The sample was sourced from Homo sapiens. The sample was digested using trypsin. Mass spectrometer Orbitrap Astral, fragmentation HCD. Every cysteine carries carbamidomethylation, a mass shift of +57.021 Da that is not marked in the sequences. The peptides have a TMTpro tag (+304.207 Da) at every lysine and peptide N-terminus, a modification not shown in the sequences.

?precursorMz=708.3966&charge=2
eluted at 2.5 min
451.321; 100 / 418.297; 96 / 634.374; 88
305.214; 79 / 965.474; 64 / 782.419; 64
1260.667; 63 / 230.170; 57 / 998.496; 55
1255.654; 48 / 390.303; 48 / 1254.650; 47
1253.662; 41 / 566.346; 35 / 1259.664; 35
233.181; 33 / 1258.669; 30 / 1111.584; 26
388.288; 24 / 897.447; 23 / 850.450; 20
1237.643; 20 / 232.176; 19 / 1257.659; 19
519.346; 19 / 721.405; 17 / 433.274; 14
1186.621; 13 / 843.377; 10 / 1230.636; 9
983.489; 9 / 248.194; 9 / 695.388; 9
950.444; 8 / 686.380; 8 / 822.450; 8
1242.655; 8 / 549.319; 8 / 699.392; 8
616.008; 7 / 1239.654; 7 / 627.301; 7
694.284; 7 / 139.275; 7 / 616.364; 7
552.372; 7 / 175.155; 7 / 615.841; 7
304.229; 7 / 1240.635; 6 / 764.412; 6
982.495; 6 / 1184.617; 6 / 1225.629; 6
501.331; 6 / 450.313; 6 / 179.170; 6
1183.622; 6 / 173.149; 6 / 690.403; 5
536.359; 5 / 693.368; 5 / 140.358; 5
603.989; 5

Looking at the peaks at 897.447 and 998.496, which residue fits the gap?
The distance between the peaks is 101.049, which fits the residue mass of threonine (T), 101.048.

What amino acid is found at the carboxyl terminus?
K, lysine.

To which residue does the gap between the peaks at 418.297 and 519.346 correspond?
The match is threonine (T): gap 101.049, residue mass 101.048.

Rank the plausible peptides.
ITDSEDK, probability 0.99

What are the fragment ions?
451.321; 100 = y1 / 418.297; 96 = b1 / 634.374; 88 = b3
305.214; 79 = intact tag / 965.474; 64 = b6 / 782.419; 64 = y4
1260.667; 63 = unknown / 230.170; 57 = unknown / 998.496; 55 = y6
1255.654; 48 = unknown / 390.303; 48 = a1 / 1254.650; 47 = unknown
1253.662; 41 = unknown / 566.346; 35 = y2 / 1259.664; 35 = unknown
233.181; 33 = unknown / 1258.669; 30 = unknown / 1111.584; 26 = unknown
388.288; 24 = unknown / 897.447; 23 = y5 / 850.450; 20 = b5
1237.643; 20 = unknown / 232.176; 19 = unknown / 1257.659; 19 = unknown
519.346; 19 = b2 / 721.405; 17 = b4 / 433.274; 14 = unknown
1186.621; 13 = unknown / 843.377; 10 = unknown / 1230.636; 9 = unknown
983.489; 9 = unknown / 248.194; 9 = unknown / 695.388; 9 = y3
950.444; 8 = unknown / 686.380; 8 = unknown / 822.450; 8 = a5
1242.655; 8 = unknown / 549.319; 8 = y2-NH3 / 699.392; 8 = precursor-H2O++
616.008; 7 = unknown / 1239.654; 7 = unknown / 627.301; 7 = unknown
694.284; 7 = unknown / 139.275; 7 = unknown / 616.364; 7 = b3-H2O
552.372; 7 = unknown / 175.155; 7 = unknown / 615.841; 7 = unknown
304.229; 7 = unknown / 1240.635; 6 = unknown / 764.412; 6 = y4-H2O
982.495; 6 = unknown / 1184.617; 6 = unknown / 1225.629; 6 = unknown
501.331; 6 = b2-H2O / 450.313; 6 = unknown / 179.170; 6 = unknown
1183.622; 6 = unknown / 173.149; 6 = unknown / 690.403; 5 = unknown
536.359; 5 = unknown / 693.368; 5 = unknown / 140.358; 5 = unknown
603.989; 5 = unknown